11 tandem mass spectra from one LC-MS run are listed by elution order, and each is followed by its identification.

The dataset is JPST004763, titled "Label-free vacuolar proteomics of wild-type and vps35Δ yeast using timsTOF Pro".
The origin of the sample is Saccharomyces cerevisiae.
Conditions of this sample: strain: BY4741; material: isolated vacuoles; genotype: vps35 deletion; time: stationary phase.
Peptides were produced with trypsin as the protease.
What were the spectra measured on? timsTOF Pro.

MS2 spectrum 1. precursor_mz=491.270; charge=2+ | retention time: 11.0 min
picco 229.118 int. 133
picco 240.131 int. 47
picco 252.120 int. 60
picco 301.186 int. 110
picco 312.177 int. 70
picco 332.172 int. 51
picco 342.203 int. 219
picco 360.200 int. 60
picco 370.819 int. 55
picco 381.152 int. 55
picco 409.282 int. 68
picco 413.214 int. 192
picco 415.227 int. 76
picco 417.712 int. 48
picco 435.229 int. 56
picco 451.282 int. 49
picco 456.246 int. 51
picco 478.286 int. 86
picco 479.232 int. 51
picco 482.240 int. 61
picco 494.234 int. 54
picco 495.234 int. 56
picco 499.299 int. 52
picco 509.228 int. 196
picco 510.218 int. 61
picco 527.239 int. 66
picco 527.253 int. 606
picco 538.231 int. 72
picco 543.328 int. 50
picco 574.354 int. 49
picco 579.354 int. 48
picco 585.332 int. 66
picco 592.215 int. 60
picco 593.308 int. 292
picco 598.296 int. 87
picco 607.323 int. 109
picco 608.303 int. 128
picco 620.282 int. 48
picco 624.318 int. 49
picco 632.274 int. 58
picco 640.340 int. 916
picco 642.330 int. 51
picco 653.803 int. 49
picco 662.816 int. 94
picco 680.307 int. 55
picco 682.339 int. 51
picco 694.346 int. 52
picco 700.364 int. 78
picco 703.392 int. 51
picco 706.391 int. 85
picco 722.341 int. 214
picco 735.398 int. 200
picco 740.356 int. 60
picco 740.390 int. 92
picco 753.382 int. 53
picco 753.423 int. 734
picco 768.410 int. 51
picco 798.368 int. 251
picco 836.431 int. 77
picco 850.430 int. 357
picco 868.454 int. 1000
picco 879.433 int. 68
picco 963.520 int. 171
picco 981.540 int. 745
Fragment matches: y3+ 413.214; y4+ 527.253; y5+ 640.340; y6+ 753.423; y7+ 868.454; b2+ 229.118; b3+ 342.203; b6+ 706.391; y7-H2O+ 850.430; parent+ 981.540; int(NHE) 381.152; int(DLIN) 456.246; int(INHE) 494.234
Suggested sequence: LDLINHEK (prob. 0.99)
PTMs: none | Molecular formula: C43H72N12O14 | Calculated mass: 980.5291 Da

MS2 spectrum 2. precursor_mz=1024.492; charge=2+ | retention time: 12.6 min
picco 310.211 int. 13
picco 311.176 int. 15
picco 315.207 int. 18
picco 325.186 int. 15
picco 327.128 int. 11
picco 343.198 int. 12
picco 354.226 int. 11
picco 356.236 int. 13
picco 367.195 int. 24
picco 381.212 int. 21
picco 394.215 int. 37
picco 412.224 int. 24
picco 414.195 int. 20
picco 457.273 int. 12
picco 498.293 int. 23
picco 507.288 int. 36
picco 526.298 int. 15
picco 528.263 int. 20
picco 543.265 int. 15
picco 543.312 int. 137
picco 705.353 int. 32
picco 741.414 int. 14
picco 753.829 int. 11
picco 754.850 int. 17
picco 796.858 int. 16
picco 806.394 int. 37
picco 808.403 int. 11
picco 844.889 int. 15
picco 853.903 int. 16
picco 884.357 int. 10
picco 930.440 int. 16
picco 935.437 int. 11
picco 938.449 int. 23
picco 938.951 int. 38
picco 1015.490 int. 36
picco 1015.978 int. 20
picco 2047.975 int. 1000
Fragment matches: y7+ 705.353; y8+ 806.394; y9+ 935.437; y15++ 796.858; y18++ 938.449; b4+ 343.198; b6+ 543.312; b8+ 741.414; y16-NH3++ 844.889; b4-H2O+ 325.186; parent-H2O++ 1015.490; parent-NH3++ 1015.978; parent+ 2047.975; y18++ 13C 938.951
Suggested sequence: TAGLLSPTEENETTNAGQSK (prob. 0.90)
PTMs: none | Molecular formula: C83H138N24O36 | Calculated mass: 2046.9706 Da

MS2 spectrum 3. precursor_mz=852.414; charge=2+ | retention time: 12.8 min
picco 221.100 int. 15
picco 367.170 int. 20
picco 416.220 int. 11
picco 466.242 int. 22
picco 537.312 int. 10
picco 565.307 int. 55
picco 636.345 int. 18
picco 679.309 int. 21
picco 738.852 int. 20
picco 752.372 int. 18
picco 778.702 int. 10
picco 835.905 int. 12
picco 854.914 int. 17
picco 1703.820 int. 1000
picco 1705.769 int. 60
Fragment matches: b4+ 367.170; b5+ 466.242; b6+ 565.307; b7+ 636.345; b14++ 679.309; a6+ 537.312; parent+ 1703.820
Suggested sequence: AGTHVVADSGDFEAISK (prob. 0.90)
PTMs: none | Molecular formula: C73H114N20O27 | Calculated mass: 1702.8162 Da

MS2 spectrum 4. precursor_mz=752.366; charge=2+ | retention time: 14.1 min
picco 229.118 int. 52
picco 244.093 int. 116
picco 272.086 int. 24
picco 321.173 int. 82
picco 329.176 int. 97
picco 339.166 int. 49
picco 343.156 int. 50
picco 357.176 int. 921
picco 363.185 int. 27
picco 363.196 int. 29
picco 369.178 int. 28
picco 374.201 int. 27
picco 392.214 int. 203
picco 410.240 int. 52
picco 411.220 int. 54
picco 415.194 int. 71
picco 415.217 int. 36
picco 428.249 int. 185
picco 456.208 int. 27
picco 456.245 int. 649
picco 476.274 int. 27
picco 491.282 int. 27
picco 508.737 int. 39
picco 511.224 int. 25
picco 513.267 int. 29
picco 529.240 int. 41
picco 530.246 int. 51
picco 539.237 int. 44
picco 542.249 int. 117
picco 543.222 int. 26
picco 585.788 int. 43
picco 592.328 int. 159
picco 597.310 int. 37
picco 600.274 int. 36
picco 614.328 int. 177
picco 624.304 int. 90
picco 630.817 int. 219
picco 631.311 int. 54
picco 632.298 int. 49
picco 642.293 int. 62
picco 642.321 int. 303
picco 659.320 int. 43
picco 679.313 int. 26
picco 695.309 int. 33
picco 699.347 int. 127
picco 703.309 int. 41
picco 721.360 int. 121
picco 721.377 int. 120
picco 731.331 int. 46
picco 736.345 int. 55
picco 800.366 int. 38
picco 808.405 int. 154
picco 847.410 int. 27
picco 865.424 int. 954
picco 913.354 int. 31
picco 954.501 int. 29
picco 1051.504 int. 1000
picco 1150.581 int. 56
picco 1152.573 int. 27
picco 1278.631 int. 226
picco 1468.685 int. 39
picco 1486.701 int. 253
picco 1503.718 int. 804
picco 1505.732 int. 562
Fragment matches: y3+ 363.185; y4+ 476.274; y8+ 954.501; y10++ 585.788; y11++ 659.320; b11++ 679.313; y10-H2O+ 1152.573; parent+ 1503.718
Suggested sequence: WFSEQHNVLDTK (prob. 0.90)
PTMs: none | Molecular formula: C68H98N18O21 | Calculated mass: 1502.7154 Da

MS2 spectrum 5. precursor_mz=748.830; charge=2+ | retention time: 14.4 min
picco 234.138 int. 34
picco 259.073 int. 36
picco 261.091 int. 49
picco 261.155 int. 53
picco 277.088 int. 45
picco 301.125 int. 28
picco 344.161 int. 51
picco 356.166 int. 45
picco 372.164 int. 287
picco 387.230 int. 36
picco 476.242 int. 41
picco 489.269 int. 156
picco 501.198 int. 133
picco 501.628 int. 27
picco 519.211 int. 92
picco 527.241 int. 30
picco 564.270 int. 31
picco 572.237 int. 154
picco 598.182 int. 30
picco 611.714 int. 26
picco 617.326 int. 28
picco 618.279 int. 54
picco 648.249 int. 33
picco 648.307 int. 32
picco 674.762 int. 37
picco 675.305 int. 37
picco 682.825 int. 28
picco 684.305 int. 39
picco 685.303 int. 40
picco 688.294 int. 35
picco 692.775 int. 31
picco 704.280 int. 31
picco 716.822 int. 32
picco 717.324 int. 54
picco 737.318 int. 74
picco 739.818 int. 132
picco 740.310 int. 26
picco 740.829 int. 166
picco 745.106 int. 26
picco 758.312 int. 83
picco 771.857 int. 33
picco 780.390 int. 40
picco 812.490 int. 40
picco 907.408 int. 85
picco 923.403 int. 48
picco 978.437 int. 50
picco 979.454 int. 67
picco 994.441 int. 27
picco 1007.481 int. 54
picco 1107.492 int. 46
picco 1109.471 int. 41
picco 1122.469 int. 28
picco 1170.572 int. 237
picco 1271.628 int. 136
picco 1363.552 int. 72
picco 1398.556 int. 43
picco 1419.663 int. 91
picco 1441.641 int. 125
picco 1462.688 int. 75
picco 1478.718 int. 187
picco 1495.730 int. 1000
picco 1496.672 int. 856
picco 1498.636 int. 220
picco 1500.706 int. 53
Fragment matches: y2+ 261.155; y4+ 476.242; y7+ 907.408; y8+ 978.437; y9+ 1107.492; y11++ 684.305; b2+ 277.088; b4+ 519.211; y11-H2O++ 675.305; b2-H2O+ 259.073; b3-H2O+ 372.164; b4-H2O+ 501.198; b5-H2O+ 572.237; b6-H2O+ 758.312; parent-H2O++ 739.818; parent-NH3++ 740.310
Suggested sequence: EM[Oxidation]LEAWNMNTNK (prob. 0.99)
PTMs: oxidation on M2 | Molecular formula: C62H97N17O22S2 | Calculated mass: 1495.6436 Da

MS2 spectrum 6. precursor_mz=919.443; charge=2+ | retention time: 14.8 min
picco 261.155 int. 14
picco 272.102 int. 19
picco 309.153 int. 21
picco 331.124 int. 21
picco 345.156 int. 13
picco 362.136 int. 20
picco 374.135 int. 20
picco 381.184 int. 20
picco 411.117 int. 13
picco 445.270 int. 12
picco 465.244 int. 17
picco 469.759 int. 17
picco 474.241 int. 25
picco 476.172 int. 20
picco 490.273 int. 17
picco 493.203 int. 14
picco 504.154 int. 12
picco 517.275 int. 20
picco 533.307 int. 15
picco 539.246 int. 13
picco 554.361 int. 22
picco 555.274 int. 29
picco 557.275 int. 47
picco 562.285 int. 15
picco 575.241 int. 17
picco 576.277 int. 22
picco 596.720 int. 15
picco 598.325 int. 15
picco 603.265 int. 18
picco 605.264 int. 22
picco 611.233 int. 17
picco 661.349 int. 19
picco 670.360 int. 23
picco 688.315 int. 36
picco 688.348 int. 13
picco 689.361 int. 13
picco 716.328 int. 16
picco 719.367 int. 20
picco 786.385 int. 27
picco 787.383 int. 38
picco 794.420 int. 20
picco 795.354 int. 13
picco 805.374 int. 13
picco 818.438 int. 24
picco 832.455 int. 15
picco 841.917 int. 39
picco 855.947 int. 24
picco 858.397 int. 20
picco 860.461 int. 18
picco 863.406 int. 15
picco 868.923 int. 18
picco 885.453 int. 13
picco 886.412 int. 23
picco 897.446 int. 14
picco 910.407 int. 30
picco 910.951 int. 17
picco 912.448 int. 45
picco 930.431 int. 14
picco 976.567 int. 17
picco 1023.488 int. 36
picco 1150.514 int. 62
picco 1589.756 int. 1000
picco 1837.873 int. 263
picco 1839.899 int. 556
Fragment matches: y6+ 661.349; y8+ 863.406; y11+ 1150.514; y15+ 1589.756; y16++ 868.923; y15-H2O++ 786.385; b5-H2O+ 557.275; b6-H2O+ 670.360; parent+ 1837.873; int(SDQ) 331.124; int(PQTID) 555.274
Suggested sequence: TFPQTIDTASDQSDLAK (prob. 0.90)
PTMs: none | Molecular formula: C78H124N20O31 | Calculated mass: 1836.8741 Da

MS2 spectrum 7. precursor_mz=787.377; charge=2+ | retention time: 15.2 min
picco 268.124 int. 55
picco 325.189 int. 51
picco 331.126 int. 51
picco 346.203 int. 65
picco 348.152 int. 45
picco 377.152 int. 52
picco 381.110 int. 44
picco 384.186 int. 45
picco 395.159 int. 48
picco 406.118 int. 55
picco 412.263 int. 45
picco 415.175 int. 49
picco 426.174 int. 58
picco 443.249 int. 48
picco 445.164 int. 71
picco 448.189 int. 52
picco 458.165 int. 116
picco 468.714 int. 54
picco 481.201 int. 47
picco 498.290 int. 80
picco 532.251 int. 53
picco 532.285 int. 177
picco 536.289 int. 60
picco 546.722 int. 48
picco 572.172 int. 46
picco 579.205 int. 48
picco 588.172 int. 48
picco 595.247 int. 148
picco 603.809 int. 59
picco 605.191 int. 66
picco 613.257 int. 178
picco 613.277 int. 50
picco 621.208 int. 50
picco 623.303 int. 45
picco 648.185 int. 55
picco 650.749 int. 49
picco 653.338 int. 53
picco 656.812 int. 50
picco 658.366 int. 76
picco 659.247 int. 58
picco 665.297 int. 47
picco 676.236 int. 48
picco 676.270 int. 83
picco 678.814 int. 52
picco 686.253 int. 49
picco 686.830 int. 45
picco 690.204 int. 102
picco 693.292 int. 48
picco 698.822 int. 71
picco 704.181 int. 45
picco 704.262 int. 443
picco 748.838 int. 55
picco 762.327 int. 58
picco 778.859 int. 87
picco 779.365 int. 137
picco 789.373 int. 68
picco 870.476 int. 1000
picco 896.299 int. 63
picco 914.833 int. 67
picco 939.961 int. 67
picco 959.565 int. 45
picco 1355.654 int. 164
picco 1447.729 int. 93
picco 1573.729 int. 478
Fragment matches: y3+ 346.203; y4+ 532.285; y7+ 870.476; y11++ 686.830; b4+ 445.164; b5+ 605.191; b6+ 704.262; y11-NH3+ 1355.654; b5-NH3+ 588.172; b6-H2O+ 686.253; a6+ 676.270; parent-NH3++ 778.859; parent+ 1573.729; int(PLQWQ) 653.338; parent-NH3++ 13C 779.365
Suggested sequence: NSQDC[Carbamidomethyl]VPLQWQAK (prob. 0.99)
PTMs: carbamidomethylation on C5 | Molecular formula: C67H104N20O22S | Calculated mass: 1572.7355 Da

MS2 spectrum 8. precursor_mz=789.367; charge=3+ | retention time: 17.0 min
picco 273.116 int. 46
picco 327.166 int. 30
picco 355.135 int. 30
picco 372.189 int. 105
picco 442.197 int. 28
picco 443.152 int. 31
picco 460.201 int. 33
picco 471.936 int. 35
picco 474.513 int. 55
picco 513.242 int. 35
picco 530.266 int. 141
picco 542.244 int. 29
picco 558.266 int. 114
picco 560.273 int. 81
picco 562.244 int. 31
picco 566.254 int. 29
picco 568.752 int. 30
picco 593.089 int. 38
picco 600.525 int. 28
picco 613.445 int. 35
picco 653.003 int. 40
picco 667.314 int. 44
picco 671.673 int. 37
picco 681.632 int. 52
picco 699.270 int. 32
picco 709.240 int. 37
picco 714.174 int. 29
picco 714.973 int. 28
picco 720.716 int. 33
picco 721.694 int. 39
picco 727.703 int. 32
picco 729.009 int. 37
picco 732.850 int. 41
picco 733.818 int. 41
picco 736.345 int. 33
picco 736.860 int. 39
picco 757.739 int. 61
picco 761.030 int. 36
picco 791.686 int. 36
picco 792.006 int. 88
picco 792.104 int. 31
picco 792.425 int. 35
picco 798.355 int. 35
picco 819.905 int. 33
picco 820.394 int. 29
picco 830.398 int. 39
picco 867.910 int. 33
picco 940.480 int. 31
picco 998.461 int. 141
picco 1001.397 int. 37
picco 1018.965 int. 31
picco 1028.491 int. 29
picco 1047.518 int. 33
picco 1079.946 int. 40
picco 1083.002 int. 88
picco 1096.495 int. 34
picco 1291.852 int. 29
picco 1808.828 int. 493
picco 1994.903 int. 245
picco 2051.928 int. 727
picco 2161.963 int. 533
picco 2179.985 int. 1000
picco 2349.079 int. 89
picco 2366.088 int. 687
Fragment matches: y12++ 732.850; y16+ 1808.828; y17+ 1994.903; y18+ 2051.928; y19+ 2179.985; b4+ 372.189; b5+ 558.266; y19-H2O+ 2161.963; parent+ 2366.088
Suggested sequence: SVQGWGDTAQEFGREELEEAK (prob. 0.90)
PTMs: none | Molecular formula: C101H152N28O38 | Calculated mass: 2365.0822 Da

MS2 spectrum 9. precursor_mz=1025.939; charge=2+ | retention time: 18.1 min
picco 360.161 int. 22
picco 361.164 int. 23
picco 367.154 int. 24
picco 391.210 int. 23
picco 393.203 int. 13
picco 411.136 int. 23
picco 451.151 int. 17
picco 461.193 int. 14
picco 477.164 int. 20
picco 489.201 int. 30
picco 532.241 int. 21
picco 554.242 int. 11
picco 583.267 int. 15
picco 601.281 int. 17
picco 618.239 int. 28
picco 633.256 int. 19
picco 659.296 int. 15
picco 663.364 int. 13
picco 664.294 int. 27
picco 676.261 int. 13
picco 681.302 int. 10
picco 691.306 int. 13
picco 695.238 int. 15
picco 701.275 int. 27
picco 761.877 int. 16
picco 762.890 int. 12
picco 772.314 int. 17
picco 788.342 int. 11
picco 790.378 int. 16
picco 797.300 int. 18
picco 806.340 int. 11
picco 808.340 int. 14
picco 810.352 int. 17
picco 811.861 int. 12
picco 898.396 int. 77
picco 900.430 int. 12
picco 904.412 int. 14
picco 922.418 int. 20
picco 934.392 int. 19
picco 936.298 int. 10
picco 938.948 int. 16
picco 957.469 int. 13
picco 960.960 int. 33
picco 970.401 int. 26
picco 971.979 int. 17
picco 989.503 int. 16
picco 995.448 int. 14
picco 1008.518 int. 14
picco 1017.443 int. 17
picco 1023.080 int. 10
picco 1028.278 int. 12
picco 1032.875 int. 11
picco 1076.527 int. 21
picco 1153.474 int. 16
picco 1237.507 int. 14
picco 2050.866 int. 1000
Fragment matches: y5+ 664.294; y7+ 898.396; b3+ 360.161; b4+ 489.201; b5+ 618.239; b10+ 1153.474; y4-NH3+ 461.193; b6-H2O+ 701.275; b7-H2O+ 772.314; parent-NH3++ 1017.443; parent+ 2050.866
Suggested sequence: DMLEETAFSEPHWDSEK (prob. 0.90)
PTMs: none | Molecular formula: C89H127N21O33S | Calculated mass: 2049.8626 Da

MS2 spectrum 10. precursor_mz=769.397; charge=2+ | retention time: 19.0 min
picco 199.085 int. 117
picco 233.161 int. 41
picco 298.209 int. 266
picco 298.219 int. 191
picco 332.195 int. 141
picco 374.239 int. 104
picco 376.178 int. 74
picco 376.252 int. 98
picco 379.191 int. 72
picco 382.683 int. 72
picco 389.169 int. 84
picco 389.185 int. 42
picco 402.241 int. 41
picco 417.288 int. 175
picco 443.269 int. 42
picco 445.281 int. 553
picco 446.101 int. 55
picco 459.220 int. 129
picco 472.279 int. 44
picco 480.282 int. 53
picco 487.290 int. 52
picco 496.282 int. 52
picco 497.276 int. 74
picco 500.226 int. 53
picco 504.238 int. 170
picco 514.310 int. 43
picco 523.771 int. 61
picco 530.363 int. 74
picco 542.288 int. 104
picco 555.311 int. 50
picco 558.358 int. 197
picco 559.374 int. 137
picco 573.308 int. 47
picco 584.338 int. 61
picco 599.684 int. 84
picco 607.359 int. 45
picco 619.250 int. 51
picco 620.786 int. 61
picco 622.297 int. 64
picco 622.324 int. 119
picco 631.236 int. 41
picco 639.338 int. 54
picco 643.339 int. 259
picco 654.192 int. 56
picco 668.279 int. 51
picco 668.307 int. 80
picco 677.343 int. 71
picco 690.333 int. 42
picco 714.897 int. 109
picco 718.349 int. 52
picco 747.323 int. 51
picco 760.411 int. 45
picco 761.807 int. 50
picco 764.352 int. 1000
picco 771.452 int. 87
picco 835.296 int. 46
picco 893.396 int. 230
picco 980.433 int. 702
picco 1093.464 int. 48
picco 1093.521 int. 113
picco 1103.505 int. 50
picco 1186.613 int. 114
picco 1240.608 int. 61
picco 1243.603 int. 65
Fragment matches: y3+ 376.178; y4+ 504.238; y6+ 764.352; y6++ 382.683; y7+ 893.396; y8+ 980.433; y9+ 1093.521; y10+ 1240.608; y10++ 620.786; y11++ 677.343; b3+ 298.209; b4+ 445.281; b5+ 558.358; y6-NH3+ 747.323
Suggested sequence: AIIFISEPYQDNK (prob. 0.99)
PTMs: none | Molecular formula: C71H108N16O22 | Calculated mass: 1536.7824 Da

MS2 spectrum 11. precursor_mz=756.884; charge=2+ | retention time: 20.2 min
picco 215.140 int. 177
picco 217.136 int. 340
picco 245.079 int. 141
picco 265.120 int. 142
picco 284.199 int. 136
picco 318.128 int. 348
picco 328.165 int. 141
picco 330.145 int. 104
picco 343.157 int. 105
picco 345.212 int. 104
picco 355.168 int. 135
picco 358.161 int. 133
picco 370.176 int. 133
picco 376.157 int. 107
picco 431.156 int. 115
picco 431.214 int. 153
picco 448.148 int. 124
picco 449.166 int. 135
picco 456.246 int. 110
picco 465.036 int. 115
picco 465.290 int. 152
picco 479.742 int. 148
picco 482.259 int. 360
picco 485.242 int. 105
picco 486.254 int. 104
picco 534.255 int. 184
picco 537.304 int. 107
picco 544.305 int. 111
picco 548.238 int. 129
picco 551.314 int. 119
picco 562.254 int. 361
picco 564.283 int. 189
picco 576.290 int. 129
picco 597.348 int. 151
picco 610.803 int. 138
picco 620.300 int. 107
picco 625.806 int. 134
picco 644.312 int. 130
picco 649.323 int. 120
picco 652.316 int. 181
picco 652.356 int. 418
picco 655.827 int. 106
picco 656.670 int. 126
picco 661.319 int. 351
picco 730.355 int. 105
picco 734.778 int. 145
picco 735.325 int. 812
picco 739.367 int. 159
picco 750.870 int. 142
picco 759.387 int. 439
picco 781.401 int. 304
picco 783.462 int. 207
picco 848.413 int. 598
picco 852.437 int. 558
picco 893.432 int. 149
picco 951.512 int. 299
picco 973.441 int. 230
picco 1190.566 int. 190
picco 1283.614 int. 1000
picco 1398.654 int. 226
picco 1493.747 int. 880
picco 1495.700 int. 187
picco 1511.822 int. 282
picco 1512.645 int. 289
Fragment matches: y4+ 482.259; y6+ 652.356; y7+ 781.401; y8+ 852.437; y9+ 951.512; b5+ 562.254; b6+ 661.319; y12-H2O++ 625.806; b3-H2O+ 328.165; a2+ 217.136; a5+ 534.255; int(TDT) 318.128; int(MTDT) 449.166
Suggested sequence: LMTDTVAEGLFSTK (prob. 0.90)
PTMs: none | Molecular formula: C66H109N15O23S | Calculated mass: 1511.7541 Da